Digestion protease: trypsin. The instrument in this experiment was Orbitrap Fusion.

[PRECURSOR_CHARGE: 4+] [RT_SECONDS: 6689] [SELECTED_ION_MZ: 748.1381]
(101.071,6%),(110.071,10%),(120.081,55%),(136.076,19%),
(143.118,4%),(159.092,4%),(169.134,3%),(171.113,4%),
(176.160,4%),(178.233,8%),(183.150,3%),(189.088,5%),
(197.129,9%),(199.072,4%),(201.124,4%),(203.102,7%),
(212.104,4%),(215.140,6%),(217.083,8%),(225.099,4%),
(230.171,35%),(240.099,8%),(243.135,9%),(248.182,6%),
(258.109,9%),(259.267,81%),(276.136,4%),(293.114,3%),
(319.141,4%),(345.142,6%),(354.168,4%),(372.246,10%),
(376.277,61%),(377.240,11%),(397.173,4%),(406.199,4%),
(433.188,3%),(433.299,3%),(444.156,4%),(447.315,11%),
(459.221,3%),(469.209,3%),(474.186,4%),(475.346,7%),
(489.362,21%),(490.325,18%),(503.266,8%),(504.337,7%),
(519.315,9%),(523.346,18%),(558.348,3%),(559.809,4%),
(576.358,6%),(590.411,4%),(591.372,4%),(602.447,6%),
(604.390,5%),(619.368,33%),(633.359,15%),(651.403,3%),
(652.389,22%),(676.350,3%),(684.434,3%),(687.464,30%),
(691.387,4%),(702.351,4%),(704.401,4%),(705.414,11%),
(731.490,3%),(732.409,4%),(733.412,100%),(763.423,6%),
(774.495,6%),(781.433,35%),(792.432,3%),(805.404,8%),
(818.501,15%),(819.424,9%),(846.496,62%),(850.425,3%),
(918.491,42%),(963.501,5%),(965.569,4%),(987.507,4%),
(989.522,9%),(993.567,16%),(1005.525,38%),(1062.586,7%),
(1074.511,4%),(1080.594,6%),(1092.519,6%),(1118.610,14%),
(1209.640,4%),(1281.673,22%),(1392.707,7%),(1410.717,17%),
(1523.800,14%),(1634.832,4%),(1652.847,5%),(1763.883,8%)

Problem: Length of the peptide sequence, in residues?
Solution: Its length is 20 residues.

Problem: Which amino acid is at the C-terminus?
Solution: K (lysine).

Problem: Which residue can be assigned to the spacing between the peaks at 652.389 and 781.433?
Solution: It works out to 129.044, which fits glutamate (E) (residue mass 129.043).

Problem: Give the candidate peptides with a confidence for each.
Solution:
  (tmt)-FLENLFSEQEIEYLSHEEFK(tmt), 99%

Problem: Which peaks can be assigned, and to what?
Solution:
  376.277 y(1)
  523.346 y(2)
  652.389 y(3)
  781.433 y(4)
  918.491 y(5)
  1005.525 y(6)
  503.266 y(6)++
  1118.610 y(7)
  559.809 y(7)++
  1281.673 y(8)
  1410.717 y(9)
  1523.800 y(10)
  1652.847 y(11)
  377.240 b(1)
  490.325 b(2)
  619.368 b(3)
  733.412 b(4)
  846.496 b(5)
  993.567 b(6)
  1080.594 b(7)
  1209.640 b(8)
  763.423 y(4)-H2O
  987.507 y(6)-H2O
  1392.707 y(9)-H2O
  1634.832 y(11)-H2O
  1763.883 y(12)-NH3
  1062.586 b(7)-H2O
  591.372 a(3)
  705.414 a(4)
  818.501 a(5)
  965.569 a(6)
  189.088 SE-CO internal
  199.072 SE-H2O internal
  201.124 LS internal
  215.140 LE-CO internal
  217.083 SE internal
  225.099 SH internal
  240.099 EQ-H2O internal
  243.135 LE internal
  258.109 EQ internal
  293.114 EY internal
  345.142 SEQ internal
  406.199 IEY internal
  474.186 SEQE internal
  101.071 Q immonium
  110.071 H immonium
  120.081 F immonium
  136.076 Y immonium
  230.171 tag ion